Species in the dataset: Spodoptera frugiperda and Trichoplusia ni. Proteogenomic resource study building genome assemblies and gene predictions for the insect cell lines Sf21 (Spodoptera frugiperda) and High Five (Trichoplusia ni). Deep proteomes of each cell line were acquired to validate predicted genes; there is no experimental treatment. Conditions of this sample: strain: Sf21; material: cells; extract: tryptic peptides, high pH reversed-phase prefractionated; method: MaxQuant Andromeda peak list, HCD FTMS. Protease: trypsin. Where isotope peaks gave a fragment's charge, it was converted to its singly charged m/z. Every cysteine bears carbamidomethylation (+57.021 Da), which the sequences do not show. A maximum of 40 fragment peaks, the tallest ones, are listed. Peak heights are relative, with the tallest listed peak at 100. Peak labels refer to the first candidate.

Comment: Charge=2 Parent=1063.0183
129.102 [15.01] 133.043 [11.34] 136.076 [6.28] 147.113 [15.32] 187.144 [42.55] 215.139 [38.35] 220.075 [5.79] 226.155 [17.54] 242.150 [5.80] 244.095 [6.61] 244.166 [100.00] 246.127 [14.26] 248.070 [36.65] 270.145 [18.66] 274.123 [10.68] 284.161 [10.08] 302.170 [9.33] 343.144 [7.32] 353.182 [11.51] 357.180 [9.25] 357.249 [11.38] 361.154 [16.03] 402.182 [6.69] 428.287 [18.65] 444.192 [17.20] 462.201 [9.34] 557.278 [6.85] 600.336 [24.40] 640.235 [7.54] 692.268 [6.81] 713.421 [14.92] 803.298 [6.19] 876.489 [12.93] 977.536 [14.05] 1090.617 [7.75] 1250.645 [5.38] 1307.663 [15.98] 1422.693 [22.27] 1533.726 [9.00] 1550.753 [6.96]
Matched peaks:
- y(2), 244.17
- a(2), 187.14
- b(2), 215.14
- int SC, 248.07
- y(6), 600.34
- y(13), 1422.69
- y(4), 428.29
- y(2)-H2O, 226.16
- b(4)-H2O, 444.19
- int LSC, 361.15
- y(12), 1307.66
- y(1), 147.11
- y(1)-H2O, 129.10
- y(7), 713.42
- int CL-CO, 246.13
- y(9), 977.54
- y(8), 876.49
- y(3), 357.25
- Imm-C(cam), 133.04
- int CL, 274.12
- b(3)-H2O, 284.16
- b(4), 462.20
- b(3), 302.17
- int LQD, 357.18
- y(14)-NH3, 1533.73
- y(10), 1090.62
- int LSC-H2O, 343.14
- y(14), 1550.75
- b(5)-H2O, 557.28
- int CLQ, 402.18
- int QD, 244.10
- Imm-Y, 136.08
- int LQ, 242.15
- int SC-CO, 220.08
- y(11), 1250.65
Top hit: TLSCLQDGCLTYLGDALPK, probability 99%
PTMs: only the fixed ones
Mass error: -0.5 ppm
Explained intensity: 92%
Bond coverage: 16 of 18
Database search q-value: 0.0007
Observed mass: 2124.022 Da